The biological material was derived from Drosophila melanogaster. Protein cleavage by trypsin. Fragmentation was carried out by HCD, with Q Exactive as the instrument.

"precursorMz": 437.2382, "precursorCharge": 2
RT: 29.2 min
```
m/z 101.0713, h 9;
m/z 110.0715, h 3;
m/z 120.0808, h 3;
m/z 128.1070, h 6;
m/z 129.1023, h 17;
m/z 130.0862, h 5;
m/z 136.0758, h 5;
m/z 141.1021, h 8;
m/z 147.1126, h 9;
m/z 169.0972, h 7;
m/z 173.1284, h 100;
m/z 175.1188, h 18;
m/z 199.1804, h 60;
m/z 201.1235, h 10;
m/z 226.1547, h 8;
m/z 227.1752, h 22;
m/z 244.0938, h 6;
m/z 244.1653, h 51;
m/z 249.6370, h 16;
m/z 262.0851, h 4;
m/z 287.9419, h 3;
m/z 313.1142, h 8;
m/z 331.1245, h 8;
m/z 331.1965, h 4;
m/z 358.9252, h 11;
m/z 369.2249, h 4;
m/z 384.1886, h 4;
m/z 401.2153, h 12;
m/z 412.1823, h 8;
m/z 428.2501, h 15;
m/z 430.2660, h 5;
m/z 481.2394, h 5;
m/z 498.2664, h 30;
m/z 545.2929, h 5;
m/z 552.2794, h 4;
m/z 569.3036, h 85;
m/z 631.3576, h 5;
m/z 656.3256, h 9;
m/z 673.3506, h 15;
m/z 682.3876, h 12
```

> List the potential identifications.
SIQDSVPK (prob. 0.99)

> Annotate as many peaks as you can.
101.0713 [imm(Q)], 129.1023 [y1-H2O+], 130.0862 [y1-NH3+], 147.1126 [y1+], 173.1284 [a2+], 201.1235 [b2+], 226.1547 [y2-H2O+], 244.1653 [y2+], 313.1142 [int(QDS-H2O)], 331.1245 [int(QDS)], 430.2660 [y4+], 545.2929 [y5+], 656.3256 [y6-NH3+], 673.3506 [y6+]